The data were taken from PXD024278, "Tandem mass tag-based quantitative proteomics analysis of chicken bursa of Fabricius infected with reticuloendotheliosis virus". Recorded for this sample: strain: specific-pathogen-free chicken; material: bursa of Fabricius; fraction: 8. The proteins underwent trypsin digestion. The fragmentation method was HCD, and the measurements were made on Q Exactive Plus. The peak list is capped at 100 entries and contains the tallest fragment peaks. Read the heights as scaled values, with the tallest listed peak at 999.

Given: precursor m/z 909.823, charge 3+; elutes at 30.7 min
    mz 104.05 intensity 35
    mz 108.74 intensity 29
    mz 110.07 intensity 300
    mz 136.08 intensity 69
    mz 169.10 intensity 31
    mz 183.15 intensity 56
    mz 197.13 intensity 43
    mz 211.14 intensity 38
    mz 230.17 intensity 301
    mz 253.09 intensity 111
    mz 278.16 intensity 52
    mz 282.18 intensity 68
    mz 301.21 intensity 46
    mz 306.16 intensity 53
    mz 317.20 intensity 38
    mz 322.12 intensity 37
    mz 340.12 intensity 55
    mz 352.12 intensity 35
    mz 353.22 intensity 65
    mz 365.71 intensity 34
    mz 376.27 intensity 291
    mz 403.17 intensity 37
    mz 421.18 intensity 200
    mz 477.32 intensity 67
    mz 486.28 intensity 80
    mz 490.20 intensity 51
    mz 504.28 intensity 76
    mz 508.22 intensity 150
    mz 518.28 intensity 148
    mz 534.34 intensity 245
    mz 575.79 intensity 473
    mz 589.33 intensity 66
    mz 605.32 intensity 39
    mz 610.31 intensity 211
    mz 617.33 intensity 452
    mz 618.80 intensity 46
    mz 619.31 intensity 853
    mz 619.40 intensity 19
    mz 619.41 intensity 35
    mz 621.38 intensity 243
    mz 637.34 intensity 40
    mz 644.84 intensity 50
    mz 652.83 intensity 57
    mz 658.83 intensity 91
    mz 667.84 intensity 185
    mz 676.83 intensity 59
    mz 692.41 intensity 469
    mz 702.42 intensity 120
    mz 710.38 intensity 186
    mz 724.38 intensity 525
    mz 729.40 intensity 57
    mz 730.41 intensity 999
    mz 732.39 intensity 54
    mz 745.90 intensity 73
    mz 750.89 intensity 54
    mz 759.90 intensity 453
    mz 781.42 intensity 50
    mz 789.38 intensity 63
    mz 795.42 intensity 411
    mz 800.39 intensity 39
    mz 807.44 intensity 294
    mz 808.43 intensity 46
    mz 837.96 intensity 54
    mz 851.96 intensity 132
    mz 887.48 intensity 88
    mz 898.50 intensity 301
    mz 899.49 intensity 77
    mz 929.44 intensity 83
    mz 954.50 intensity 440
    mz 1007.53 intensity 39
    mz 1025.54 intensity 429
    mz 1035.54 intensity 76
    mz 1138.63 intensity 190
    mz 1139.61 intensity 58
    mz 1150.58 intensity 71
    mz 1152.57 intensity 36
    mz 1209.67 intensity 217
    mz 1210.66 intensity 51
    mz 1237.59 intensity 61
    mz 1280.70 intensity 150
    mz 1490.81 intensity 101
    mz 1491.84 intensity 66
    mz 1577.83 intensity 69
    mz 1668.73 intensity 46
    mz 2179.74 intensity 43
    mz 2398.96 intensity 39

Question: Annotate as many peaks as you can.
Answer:
376.27,y1 +K[TMT6plex]
477.32,y2 +T
534.34,y3 +G
621.38,y4 +S
692.41,y5 +A
807.44,y6 +D
954.50,y7 +F
1025.54,y8 +A
1138.63,y9 +L
1209.67,y10 +A
1280.70,y11 +A
301.21,b1 +[TMT6plex]-A
486.28,b3 +AN
617.33,b4 +M
730.41,b5 +I
898.50,b7 +PA
518.28,b8^2 +H
1150.58,b9 +D
575.79,b9^2
619.31,b10^2 +S
667.84,b11^2 +P
724.38,b12^2 +L
759.90,b13^2 +A
795.42,b14^2 +A
851.96,b15^2 +L
887.48,b16^2 +A
1007.53,y8-H2O
610.31,b10-H2O^2
658.83,b11-H2O^2
750.89,b13-H2O^2
589.33,a4
702.42,a5
169.10,internal-PA
183.15,internal-IP-CO
211.14,internal-IP
253.09,internal-HD
282.18,internal-IPA
306.16,internal-PAH
340.12,internal-HDS
353.22,internal-PLAA
421.18,internal-PAHD
508.22,internal-PAHDS
104.05,immonium M
110.07,immonium H
230.17,whole tag

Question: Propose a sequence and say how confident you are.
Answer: [TMT6plex]-AANMIPAHDSPLAALAFDASGTK[TMT6plex]
Confidence: confident
Alternatives: none found